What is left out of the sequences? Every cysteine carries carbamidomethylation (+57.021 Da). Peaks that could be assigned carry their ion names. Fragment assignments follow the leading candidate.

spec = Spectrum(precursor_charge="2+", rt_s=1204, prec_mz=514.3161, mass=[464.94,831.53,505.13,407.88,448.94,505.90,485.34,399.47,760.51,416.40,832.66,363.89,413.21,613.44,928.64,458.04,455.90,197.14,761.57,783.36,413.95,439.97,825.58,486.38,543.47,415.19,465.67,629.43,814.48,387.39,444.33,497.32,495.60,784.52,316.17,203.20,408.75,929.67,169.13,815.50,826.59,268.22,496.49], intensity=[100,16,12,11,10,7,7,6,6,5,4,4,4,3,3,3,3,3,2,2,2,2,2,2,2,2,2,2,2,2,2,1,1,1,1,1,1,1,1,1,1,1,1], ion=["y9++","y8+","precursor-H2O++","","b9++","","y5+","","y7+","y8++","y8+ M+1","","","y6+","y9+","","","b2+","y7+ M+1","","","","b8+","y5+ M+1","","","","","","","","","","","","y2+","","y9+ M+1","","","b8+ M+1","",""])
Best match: VPAFKPGKAL
ID confidence: very strong
Modified residues: none
Formula: C50H82N12O11
Bond coverage: 7 of 9
Taxon: Bacillus subtilis
Observed mass: 1026.618 Da
Peptide ends: one end was not made by the enzyme
Order not shown by the fragments: P6-K8

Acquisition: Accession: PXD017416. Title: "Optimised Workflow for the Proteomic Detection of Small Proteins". Organism: Bacillus subtilis subsp. subtilis str. 168. Experimental condition: strain: 168 trp+; material: cells (intracellular proteins); extract: Arg-C digest; method: LTQ Orbitrap Elite, CID. Fragmentation = CID. Fragments were measured at unit resolution, so match them within 0.5 m/z.